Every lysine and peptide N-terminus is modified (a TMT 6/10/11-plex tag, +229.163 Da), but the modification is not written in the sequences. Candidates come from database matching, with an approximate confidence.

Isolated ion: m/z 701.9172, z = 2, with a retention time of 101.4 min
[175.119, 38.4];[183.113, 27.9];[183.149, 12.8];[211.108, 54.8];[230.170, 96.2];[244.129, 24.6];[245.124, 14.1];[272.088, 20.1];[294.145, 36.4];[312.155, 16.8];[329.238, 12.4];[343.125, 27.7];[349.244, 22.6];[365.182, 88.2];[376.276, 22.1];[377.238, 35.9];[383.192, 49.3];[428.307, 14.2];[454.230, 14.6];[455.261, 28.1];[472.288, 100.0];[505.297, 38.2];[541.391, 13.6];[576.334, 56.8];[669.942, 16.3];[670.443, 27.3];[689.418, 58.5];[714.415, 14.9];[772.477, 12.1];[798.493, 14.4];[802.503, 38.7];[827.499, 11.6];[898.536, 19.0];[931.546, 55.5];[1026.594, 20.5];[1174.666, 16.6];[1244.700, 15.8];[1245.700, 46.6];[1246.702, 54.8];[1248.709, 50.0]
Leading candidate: FQAILEPLSR
Assignment confidence: high
Modifications: only the fixed ones
Formula: C62[13C]4H108N15[15N]O17
Precursor error: +1.1 ppm
Matched intensity: 48%
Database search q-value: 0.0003
Order taken from the database: P7-S9
Peak annotations: y4 at 472.29; intact tag at 230.17; b4 at 689.42; b3 at 576.33; b6 at 931.55; b5 at 802.50; y1 at 175.12; b2 at 505.30; b1 at 377.24; y4-NH3 at 455.26; a1 at 349.24; y9 at 1026.59; y8 at 898.54; y6 at 714.42; y2-NH3 at 245.12; y7 at 827.50

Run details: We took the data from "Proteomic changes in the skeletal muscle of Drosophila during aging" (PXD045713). The material is from Drosophila melanogaster. Recorded for this sample: run type: fraction series; strain: w1118; material: thorax (skeletal muscle), male; mixed conditions: age 1 week and 8 weeks; fraction: 13. Digestion was done with trypsin. Mass spectrometer: Orbitrap Fusion. Fragmentation method: HCD.